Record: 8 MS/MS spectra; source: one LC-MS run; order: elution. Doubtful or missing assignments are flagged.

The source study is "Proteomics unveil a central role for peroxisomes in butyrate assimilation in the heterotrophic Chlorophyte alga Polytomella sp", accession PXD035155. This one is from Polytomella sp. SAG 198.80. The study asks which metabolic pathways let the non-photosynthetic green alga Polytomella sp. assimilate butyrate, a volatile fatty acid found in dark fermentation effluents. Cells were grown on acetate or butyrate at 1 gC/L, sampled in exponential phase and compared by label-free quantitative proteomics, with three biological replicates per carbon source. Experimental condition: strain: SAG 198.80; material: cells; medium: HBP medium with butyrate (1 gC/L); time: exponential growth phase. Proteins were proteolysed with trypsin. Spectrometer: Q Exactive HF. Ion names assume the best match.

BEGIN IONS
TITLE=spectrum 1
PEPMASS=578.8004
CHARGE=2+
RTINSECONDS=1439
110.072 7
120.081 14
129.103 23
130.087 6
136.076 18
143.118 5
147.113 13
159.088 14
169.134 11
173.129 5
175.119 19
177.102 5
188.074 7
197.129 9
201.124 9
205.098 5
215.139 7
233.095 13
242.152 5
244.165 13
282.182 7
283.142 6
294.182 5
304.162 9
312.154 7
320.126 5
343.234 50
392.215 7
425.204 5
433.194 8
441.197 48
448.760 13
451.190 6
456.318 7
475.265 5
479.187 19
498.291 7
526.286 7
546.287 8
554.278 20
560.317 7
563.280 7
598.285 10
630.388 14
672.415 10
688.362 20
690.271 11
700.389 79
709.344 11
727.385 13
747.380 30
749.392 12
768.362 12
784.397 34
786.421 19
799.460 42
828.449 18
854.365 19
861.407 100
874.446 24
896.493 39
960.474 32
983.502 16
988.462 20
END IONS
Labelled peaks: 147.113 is y1 | 343.234 is y3 | 456.318 is y4 | 700.389 is y6 | 799.460 is y7 | 448.760 is y8²⁺ | 129.103 is y1-H2O | 130.087 is y1-NH3 | 233.095 is a2 | 312.154 is int. PVD | 441.197 is int. EPVD | 554.278 is int. PVDEI
Hits:
- MEPVDEIPVK | 0.95
Formula: C51H85N11O17S
Calculated monoisotopic mass: 1155.5846 Da
Precursor error: +1.5 ppm
Protein: Uncharacterized protein (PPAR00522_LOCUS6965, A0A7S0UZT2)

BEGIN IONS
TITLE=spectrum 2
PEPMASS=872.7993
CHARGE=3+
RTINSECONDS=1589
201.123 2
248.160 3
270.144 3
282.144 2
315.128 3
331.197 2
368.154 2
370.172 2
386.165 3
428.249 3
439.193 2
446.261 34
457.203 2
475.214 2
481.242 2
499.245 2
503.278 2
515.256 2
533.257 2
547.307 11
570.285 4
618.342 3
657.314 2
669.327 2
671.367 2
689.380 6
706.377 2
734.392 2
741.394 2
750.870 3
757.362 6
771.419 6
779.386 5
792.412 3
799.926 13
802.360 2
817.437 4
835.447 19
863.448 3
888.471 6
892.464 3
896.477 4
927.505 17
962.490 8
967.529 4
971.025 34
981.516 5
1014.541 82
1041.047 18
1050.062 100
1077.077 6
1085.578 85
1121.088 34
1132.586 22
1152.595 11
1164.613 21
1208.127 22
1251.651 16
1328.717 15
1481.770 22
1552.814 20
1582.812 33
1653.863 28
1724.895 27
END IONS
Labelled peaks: none
Hits: no reliable match

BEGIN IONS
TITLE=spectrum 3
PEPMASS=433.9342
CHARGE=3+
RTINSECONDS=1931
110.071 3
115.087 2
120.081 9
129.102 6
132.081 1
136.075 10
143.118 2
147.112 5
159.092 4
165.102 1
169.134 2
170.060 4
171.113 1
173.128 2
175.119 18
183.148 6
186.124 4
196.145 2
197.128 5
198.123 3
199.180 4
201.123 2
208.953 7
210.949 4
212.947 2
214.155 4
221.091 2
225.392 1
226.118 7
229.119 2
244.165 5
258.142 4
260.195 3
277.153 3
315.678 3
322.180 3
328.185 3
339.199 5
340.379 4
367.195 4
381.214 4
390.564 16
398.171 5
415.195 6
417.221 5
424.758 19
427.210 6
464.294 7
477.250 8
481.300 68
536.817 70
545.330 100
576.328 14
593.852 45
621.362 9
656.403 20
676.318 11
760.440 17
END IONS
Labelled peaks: 175.119 is y1 | 424.758 is y7²⁺ | 481.300 is y8²⁺ | 545.330 is y9²⁺ | 593.852 is y10²⁺ | 339.199 is b3 | 576.328 is y4-NH3 | 760.440 is y6-NH3 | 536.817 is y9-NH3²⁺ | 183.148 is a2 | 198.123 is int. PQ-CO | 226.118 is int. PQ | 136.075 is Y immonium
Hits:
- LPQLAAIVYRR | 0.90
Formula: C60H102N18O14
Calculated monoisotopic mass: 1298.7823 Da
Precursor error: -1.2 ppm
Protein: Citrate synthase (PPAR00522_LOCUS15355, A0A6U0X887)

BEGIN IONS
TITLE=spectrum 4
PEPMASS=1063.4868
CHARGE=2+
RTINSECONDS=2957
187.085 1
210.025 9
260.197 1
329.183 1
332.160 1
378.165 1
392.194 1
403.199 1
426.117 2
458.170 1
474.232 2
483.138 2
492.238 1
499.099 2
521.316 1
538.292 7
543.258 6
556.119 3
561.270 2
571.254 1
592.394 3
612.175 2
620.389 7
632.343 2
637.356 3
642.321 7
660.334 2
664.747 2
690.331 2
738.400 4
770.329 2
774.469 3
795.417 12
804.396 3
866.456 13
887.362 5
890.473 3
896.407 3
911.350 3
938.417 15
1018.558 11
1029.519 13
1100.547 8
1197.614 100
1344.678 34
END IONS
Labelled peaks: none
Hits: unassigned

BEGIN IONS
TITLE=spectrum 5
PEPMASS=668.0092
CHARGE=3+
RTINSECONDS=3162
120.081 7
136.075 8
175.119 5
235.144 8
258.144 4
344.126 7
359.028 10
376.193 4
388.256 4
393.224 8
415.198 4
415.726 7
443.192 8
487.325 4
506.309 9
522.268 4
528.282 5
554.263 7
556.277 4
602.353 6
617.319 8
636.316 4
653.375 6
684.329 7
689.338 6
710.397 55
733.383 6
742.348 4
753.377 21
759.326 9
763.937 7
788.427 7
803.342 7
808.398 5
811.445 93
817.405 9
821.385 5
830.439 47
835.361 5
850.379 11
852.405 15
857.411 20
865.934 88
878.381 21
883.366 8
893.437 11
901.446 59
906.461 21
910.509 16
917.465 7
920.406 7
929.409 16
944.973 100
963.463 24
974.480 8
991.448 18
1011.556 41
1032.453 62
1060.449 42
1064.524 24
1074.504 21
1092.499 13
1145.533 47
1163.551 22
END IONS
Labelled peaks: none
Hits: unknown

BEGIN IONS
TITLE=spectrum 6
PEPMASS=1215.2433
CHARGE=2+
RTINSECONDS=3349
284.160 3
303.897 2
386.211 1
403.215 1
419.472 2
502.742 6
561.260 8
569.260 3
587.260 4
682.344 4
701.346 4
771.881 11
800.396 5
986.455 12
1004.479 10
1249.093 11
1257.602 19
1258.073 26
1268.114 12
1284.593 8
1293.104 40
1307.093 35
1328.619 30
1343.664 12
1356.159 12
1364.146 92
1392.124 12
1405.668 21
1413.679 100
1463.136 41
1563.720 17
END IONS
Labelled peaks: none
Hits: no reliable match

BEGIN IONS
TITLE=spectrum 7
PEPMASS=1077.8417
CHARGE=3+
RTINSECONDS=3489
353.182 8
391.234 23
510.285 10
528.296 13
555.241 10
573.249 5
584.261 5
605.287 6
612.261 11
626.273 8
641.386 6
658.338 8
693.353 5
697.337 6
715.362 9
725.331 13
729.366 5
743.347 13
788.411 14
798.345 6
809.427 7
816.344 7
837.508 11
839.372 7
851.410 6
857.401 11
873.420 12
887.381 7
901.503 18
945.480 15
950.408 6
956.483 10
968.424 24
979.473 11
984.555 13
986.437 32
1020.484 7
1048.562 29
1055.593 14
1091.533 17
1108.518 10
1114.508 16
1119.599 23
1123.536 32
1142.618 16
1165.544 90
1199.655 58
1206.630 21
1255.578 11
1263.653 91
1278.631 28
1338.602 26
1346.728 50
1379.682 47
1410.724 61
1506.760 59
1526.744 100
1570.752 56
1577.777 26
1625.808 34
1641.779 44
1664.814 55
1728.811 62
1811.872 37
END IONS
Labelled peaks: none
Hits: none found

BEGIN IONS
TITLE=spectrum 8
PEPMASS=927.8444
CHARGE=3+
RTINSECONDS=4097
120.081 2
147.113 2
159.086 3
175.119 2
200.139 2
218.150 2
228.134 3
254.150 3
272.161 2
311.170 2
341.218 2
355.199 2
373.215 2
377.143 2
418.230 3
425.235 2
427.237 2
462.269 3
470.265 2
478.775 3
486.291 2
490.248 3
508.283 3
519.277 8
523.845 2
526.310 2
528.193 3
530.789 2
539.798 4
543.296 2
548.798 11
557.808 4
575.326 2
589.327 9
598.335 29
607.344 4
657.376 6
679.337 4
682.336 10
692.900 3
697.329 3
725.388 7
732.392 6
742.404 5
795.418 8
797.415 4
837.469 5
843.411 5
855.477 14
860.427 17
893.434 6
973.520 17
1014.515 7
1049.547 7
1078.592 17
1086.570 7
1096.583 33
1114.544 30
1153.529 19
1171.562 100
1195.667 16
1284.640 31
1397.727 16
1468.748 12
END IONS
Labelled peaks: none
Hits: no peptide assigned